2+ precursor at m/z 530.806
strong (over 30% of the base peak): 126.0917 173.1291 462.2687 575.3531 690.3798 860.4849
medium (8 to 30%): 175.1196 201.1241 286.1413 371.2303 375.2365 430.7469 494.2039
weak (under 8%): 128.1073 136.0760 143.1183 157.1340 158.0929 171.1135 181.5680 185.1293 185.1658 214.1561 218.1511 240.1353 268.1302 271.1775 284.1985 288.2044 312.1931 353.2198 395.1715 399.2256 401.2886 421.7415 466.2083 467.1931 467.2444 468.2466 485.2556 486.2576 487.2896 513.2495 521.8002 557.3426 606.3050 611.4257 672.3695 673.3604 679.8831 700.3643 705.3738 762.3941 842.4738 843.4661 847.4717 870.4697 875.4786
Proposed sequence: SLK(ac)DLSSLR, 0.99
Mods: acetylation on K3 | Formula: C45H81N13O16 | Theoretical neutral mass: 1059.5924 Da | Intensity explained: 88% | Bonds covered: 8 of 8 | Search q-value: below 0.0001 | From protein: 26S proteasome regulatory subunit RPN3 (RPN3, P40016) | Protein positions: 56-64 | Species: Saccharomyces cerevisiae | Order not fixed by the main ion series: none
Fragment annotation: 690.38 -> y6; 860.48 -> y7; 173.13 -> a2; 126.09 -> imm(K(ac)-NH3); 575.35 -> y5; 462.27 -> y4; 430.75 -> y7^2+; 286.14 -> int K(ac)D; 371.23 -> b3; 201.12 -> b2; 175.12 -> y1; 375.24 -> y3; 486.26 -> b4; 399.23 -> int LK(ac)D; 143.12 -> imm(K(ac)); 487.29 -> y8^2+; 288.20 -> y2; 284.20 -> int LK(ac); 353.22 -> b3-H2O; 672.37 -> y6-H2O; 842.47 -> y7-H2O; 421.74 -> y7-H2O^2+; 521.80 -> precursor-H2O^2+; 843.47 -> y7-NH3; 468.25 -> b4-H2O; 271.18 -> y2-NH3; 673.36 -> y6-NH3; 557.34 -> y5-H2O; 158.09 -> y1-NH3

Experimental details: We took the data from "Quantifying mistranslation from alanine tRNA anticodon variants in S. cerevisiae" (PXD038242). The origin of the sample is Saccharomyces cerevisiae. Sample details: material: cells; medium: medium lacking leucine and uracil. Cleaved with trypsin. Instrument: Orbitrap Eclipse (fragmentation by HCD).